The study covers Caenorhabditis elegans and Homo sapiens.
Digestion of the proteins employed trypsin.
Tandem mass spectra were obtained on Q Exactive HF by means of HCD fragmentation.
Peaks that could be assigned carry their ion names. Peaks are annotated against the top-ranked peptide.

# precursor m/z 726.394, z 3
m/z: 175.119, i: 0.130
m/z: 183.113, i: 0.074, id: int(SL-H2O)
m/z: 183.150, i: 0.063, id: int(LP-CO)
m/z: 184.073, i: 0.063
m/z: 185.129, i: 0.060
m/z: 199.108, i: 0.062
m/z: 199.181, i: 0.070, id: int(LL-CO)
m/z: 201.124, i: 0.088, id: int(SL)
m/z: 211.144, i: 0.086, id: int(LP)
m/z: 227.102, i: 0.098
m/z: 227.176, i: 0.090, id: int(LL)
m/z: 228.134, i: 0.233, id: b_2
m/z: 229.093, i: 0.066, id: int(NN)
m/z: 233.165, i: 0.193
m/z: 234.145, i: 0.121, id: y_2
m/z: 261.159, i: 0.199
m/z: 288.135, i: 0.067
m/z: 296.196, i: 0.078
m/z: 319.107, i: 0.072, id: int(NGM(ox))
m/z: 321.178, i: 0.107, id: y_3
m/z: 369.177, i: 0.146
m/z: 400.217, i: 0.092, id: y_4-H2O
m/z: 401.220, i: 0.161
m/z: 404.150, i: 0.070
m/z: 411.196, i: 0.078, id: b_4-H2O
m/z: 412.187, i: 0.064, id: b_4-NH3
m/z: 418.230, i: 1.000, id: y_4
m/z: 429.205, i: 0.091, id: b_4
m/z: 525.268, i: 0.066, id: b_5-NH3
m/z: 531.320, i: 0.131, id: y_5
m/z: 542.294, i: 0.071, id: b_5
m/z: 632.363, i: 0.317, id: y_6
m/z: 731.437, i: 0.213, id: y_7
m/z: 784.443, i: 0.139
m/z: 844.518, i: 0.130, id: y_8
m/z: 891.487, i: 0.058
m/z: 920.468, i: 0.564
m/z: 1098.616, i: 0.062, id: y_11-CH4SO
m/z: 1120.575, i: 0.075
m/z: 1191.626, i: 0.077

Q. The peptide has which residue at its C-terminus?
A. That is lysine (K).

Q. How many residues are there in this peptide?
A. 20 residues.

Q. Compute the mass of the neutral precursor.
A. 2176.160 Da, obtained as 3 × (m/z − 1.00728).

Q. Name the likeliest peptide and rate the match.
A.
  INNSLLNFVNGM(ox)LVTLPSSK: very high